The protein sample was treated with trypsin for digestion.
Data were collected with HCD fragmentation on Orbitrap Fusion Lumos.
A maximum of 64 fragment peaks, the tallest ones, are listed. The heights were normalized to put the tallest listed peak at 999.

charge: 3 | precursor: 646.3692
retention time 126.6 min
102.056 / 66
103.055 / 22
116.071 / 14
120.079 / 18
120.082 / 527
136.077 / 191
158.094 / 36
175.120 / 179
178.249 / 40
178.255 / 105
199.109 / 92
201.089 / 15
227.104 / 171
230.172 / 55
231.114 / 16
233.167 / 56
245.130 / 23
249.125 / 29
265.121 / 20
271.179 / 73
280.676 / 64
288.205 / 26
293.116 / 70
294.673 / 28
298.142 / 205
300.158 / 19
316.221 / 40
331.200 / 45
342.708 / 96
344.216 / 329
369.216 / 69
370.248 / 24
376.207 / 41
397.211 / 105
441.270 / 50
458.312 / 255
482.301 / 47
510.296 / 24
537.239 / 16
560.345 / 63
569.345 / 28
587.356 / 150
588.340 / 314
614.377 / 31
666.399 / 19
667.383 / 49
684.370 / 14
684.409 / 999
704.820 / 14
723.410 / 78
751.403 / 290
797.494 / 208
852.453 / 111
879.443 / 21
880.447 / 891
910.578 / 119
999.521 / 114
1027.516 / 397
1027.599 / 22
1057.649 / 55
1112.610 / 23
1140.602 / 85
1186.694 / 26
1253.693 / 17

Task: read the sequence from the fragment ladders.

The precursor has m/z 646.3692 and charge 3+, which gives a neutral mass of 1936.086 Da.

From a start of water plus a proton (19.018), the y ions read from the C-terminal end:
y1 175.120: +156.102 = R
y2 288.205: +113.085 = L/I
y4 458.312: +170.107 = a gap that fits A + V, or G + L/I (order open)
y5 587.356: +129.044 = E
y6 684.409: +97.053 = P
y7 797.494: +113.085 = L/I
y8 910.578: +113.084 = L/I
y9 1057.649: +147.071 = F
y10 1186.694: +129.045 = E
Delta mass, final y ion to intact peptide (MH+): 750.40 = an open gap

The b-ion series, read from the N-terminus, with a start of 1.007 (one proton):
b1 344.216: +343.209 = N with the terminal +229.16
b2 441.270: +97.054 = P
b3 588.340: +147.070 = F
b4 751.403: +163.063 = Y
b5 880.447: +129.044 = E
b6 1027.516: +147.069 = F
b7 1140.602: +113.086 = L/I
b8 1253.693: +113.091 = L/I

These steps get as far as [TMT6plex]-NPFYEFLLPE[gap 170.107]LR, leaving the gaps open. L stands for leucine or isoleucine, which have the same mass.

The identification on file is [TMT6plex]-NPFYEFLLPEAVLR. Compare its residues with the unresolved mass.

Gap 170.107 -> AV (170.106)
Its calculated mass is 1936.066 Da, and the precursor gives 1936.086.

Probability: 99%
Fragment assignments:
175.120	y_1
288.205	y_2
458.312	y_4
587.356	y_5
684.409	y_6
342.708	y_6^2+
797.494	y_7
910.578	y_8
1057.649	y_9
1186.694	y_10
344.216	b_1
441.270	b_2
588.340	b_3
751.403	b_4
880.447	b_5
1027.516	b_6
1140.602	b_7
1253.693	b_8
158.094	y_1-NH3
271.179	y_2-NH3
370.248	y_3-NH3
569.345	y_5-H2O
666.399	y_6-H2O
667.383	y_6-NH3
316.221	a_1
560.345	a_3
723.410	a_4
852.453	a_5
999.521	a_6
1112.610	a_7
199.109	int(PE-CO)
201.089	int(EA)
227.104	int(PE)
245.130	int(PF)
265.121	int(YE-CO)
293.116	int(YE)
298.142	int(PEA)
300.158	int(EAV)
397.211	int(PEAV)
510.296	int(PEAVL)
537.239	int(PFYE)
102.056	immonium E
120.082	immonium F
136.077	immonium Y
230.172	whole tag